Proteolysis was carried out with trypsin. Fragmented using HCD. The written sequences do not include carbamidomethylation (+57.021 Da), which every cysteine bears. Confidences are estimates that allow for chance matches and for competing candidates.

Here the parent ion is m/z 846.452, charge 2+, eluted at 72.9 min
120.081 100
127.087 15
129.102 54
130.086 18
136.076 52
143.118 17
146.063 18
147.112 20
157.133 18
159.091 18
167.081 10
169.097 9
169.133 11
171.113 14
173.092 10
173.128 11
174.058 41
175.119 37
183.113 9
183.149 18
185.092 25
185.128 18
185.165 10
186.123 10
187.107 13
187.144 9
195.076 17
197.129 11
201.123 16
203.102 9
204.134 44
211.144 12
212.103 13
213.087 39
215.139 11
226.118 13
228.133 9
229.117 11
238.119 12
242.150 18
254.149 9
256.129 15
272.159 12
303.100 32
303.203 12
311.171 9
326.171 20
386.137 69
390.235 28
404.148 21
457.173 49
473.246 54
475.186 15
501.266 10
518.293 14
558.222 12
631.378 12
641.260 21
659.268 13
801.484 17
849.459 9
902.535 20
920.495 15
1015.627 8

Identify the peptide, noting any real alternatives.
- (ac)-METATTLTGLLQSVGK (probable)

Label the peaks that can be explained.
147.112 [y1 +K], 204.134 [y2 +G], 303.203 [y3 +V], 390.235 [y4 +S], 518.293 [y5 +Q], 631.378 [y6 +L], 801.484 [y8 +GL], 902.535 [y9 +T], 174.058 [b1 +(ac)-M], 303.100 [b2 +E], 404.148 [b3 +T], 475.186 [b4 +A], 129.102 [y1-H2O], 130.086 [y1-NH3], 186.123 [y2-H2O], 187.107 [y2-NH3], 501.266 [y5-NH3], 386.137 [b3-H2O], 457.173 [b4-H2O], 558.222 [b5-H2O], 659.268 [b6-H2O], 146.063 [a1], 254.149 [int LTG-H2O], 272.159 [int LTG]